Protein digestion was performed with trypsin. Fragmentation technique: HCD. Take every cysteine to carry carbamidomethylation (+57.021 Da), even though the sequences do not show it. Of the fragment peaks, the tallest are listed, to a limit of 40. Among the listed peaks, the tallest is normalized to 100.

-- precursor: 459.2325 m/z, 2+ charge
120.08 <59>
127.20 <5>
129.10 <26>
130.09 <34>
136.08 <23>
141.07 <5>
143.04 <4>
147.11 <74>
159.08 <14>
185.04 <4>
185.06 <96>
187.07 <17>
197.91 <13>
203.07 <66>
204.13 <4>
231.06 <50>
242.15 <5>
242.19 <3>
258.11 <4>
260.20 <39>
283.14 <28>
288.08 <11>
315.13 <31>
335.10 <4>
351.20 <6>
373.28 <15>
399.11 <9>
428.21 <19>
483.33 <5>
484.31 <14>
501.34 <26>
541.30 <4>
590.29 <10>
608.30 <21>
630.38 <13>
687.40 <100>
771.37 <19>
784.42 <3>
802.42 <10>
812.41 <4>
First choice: DDGEQILK, probability 99%
PTMs: none | Mass error: +0.3 ppm | Explained intensity: 66% | Cleavages seen: 7 of 7 | Order not shown by the fragments: none
Matched peaks: 129.10 y1-H2O+, 130.09 y1-NH3+, 147.11 y1+, 159.08 internal-GE-CO, 187.07 internal-GE, 203.07 a2+, 231.06 b2+, 242.15 internal-QI, 242.19 y2-H2O+, 258.11 internal-EQ, 260.20 y2+, 288.08 b3+, 315.13 internal-GEQ, 373.28 y3+, 399.11 b4-H2O+, 428.21 internal-GEQI, 483.33 y4-H2O+, 484.31 y4-NH3+, 501.34 y4+, 630.38 y5+, 687.40 y6+, 784.42 y7-H2O+, 802.42 y7+